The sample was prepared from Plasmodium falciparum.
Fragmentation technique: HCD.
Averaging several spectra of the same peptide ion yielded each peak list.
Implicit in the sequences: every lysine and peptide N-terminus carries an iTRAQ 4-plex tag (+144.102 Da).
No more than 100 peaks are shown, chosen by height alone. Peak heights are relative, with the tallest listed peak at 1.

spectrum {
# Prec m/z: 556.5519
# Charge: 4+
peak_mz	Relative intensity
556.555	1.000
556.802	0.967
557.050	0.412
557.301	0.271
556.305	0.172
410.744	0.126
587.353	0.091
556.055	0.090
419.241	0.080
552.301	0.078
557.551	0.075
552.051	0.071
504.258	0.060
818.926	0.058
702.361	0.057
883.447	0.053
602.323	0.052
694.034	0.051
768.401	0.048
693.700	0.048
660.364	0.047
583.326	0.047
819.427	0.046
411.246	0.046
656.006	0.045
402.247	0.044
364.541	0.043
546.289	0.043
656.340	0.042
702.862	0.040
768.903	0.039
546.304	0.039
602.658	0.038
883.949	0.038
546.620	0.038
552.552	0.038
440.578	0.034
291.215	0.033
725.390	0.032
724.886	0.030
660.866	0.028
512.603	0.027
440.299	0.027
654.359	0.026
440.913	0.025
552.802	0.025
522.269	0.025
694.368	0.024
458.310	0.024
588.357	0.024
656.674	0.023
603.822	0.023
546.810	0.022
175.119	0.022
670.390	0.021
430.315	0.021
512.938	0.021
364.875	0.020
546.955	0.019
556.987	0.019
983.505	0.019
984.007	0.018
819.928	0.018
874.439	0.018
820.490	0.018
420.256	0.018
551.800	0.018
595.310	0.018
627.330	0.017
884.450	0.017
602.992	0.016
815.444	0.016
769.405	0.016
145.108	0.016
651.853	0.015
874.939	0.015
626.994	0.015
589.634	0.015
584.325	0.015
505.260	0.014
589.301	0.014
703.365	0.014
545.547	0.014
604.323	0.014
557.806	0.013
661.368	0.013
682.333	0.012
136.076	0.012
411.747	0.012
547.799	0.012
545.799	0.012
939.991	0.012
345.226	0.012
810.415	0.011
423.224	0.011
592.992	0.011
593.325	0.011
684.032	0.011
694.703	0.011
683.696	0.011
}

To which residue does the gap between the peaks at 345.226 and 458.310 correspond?
They sit 113.084 apart, and that matches leucine or isoleucine (L/I) (residue mass 113.084).

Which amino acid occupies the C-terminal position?
Arginine (R)

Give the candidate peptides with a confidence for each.
ISIETSEIDRDKEPFR (confidence 99%)

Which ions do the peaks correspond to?
y1: 175.12
y3: 419.24
y5^2+: 410.74
y7^2+: 546.30
y7^3+: 364.54
y8^2+: 603.82
y9^2+: 660.36
y9^3+: 440.58
y10^2+: 724.89
y11^2+: 768.40
y11^3+: 512.60
y12^2+: 818.93
y12^3+: 546.29
y13^2+: 883.45
y13^3+: 589.30
y14^2+: 939.99
y14^3+: 626.99
y15^2+: 983.51
y15^3+: 656.01
b2: 345.23
b3: 458.31
b4: 587.35
b11^2+: 702.36
b13^3+: 602.32
b15^3+: 683.70
y8-NH3^2+: 595.31
y9-NH3^2+: 651.85
y12-NH3^2+: 810.42
y13-H2O^2+: 874.44
b3-H2O: 440.30
b5-H2O: 670.39
a3: 430.32
precursor-H2O^4+: 552.05
precursor-NH3^4+: 552.30
precursor^4+: 556.56
int. KE: 402.25
cleaved tag: 145.11
y7^3+ iso1: 364.88
y5^2+ iso1: 411.25
y5^2+ iso2: 411.75
y9^3+ iso1: 440.91
y11^3+ iso1: 512.94
y12^3+ iso1: 546.62
y7^2+ iso1: 546.81
y12^3+ iso2: 546.96
precursor-NH3^4+ iso1: 552.55
precursor-NH3^4+ iso2: 552.80
precursor^4+ iso1: 556.80
precursor^4+ iso2: 557.05
precursor^4+ iso3: 557.30
b4 iso1: 588.36
y13^3+ iso1: 589.63
b13^3+ iso1: 602.66
b13^3+ iso2: 602.99
y8^2+ iso1: 604.32
y14^3+ iso1: 627.33
y15^3+ iso1: 656.34
y15^3+ iso2: 656.67
y9^2+ iso1: 660.87
y9^2+ iso2: 661.37
b15^3+ iso1: 684.03
b11^2+ iso1: 702.86
b11^2+ iso2: 703.37
y10^2+ iso1: 725.39
y11^2+ iso1: 768.90
y11^2+ iso2: 769.41
y12^2+ iso1: 819.43
y12^2+ iso2: 819.93
y13-H2O^2+ iso1: 874.94
y13^2+ iso1: 883.95
y13^2+ iso2: 884.45
y15^2+ iso1: 984.01

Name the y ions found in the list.
y1, y3, y5, y7, y8, y9, y10, y11, y12, y13, y14 and y15.

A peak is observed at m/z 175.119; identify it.
m/z 175.119 is labelled y1, which refers to the last residue (R), charge 1+.

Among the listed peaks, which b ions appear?
b2, b3, b4, b11, b13 and b15.